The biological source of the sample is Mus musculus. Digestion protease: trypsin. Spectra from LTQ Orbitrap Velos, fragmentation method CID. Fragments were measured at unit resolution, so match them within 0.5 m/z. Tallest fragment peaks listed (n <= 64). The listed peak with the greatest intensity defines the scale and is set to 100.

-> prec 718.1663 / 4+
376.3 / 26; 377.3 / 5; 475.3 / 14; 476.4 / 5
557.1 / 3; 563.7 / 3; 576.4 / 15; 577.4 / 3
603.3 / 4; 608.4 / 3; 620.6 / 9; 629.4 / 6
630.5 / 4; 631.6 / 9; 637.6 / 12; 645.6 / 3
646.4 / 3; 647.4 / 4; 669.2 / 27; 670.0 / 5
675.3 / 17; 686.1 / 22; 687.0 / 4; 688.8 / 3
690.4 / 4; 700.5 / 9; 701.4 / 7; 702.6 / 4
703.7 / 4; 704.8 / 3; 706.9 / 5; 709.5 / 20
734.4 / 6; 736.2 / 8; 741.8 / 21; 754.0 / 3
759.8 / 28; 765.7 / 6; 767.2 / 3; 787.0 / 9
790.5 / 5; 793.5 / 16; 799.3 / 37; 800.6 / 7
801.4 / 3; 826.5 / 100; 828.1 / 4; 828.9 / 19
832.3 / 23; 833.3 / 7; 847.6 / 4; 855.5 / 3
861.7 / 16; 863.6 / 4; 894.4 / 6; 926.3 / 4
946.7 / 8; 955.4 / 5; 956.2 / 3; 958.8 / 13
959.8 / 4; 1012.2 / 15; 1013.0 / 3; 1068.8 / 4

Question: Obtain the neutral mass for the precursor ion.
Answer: Result 2868.636 Da; calc: (m/z − 1.00728) × 4.

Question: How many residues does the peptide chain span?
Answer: Its length is 22 residues.

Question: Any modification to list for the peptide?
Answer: Yes, the peptide has a TMT 6/10/11-plex tag on the N-terminus and a TMT 6/10/11-plex tag on K22.

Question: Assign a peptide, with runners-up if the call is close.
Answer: (tmt)-YLSAPDHLLMPQLNSLLSATVK(tmt)
Confidence in the match: 0.99
Not ruled out: n/a

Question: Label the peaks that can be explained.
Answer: 826.5 y21³⁺, 759.8 y19³⁺, 376.3 y1, 686.1 b10²⁺, 576.4 y3, 1012.2 b16²⁺, 475.3 y2, 620.6 b9²⁺, 736.2 y18³⁺, 629.4 y4-H2O, 377.3 y1 iso1, 476.4 y2 iso1, 1068.8 b17²⁺, 847.6 y6, 647.4 y4, 577.4 y3 iso1, 646.4 b4-H2O

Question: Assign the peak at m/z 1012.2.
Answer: The annotation at m/z 1012.2 is b16²⁺, which stands for the first 16 residues (YLSAPDHLLMPQLNSL), charge 2+.

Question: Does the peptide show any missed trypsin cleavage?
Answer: No missed cleavages.